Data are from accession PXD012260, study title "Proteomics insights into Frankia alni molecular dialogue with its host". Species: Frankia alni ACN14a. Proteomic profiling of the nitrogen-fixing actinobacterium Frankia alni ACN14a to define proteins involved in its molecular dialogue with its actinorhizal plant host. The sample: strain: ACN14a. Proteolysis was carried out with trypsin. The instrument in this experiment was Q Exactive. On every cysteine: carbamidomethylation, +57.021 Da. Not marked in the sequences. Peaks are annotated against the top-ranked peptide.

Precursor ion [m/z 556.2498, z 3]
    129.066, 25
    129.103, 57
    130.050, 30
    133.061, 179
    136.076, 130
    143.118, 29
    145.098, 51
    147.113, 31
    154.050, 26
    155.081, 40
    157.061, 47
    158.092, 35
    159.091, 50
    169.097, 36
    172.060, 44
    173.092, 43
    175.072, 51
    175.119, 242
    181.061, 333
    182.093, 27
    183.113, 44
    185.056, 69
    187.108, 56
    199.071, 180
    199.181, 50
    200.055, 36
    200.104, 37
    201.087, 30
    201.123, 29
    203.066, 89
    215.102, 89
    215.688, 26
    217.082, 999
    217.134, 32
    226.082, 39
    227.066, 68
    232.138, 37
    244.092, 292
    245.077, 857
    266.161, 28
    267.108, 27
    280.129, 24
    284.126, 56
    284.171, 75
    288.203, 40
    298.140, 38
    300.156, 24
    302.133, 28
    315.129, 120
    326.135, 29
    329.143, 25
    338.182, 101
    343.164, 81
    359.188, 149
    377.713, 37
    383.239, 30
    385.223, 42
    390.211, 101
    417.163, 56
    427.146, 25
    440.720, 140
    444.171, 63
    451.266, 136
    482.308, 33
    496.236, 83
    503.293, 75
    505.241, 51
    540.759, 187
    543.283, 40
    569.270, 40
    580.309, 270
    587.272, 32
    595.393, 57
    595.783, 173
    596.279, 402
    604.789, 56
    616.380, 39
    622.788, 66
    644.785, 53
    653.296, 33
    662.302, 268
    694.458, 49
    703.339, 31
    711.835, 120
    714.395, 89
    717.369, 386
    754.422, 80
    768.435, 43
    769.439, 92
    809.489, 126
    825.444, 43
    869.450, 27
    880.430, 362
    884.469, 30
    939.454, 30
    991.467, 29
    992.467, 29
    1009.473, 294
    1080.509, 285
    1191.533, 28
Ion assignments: y1 (175.119), y2 (338.182), y3 (451.266), y4 (580.309), y5 (717.369), y5^2 (359.188), y6 (880.430), y6^2 (440.720), y7 (1009.473), y7^2 (505.241), y8 (1080.509), y8^2 (540.759), y9^2 (604.789), y10^2 (662.302), y11^2 (711.835), b2 (245.077), y1-17 (158.092), y7-18 (991.467), y7-18^2 (496.236), y9-17 (1191.533), y9-18^2 (595.783), y9-17^2 (596.279), y10-18^2 (653.296), b2-18 (227.066), b3-18 (326.135), a2 (217.082), AE-28 internal (173.092), VD-28 internal (187.108), QA internal (200.104), AE internal (201.087), VD internal (215.102), DQ internal (244.092), HE internal (267.108), DQA internal (315.129), QAE internal (329.143), VDQ internal (343.164), DQAE internal (444.171), Y immonium (136.076), y7-18 M+1 (992.467)
Possible identities:
  DEVDQAEYHELYR (near certain)
PTMs: none
Mass error: +0.3 ppm
Explained intensity: 67%
Cleavages seen: 11 of 12
Probably mixed in: DSVDVLVVHK (2+), giving y1 (147.113), b2 (203.066), y2 (284.171), b3 (302.133), y3 (383.239), b4 (417.163), y4 (482.308), y5 (595.393), y6 (694.458), y7 (809.489)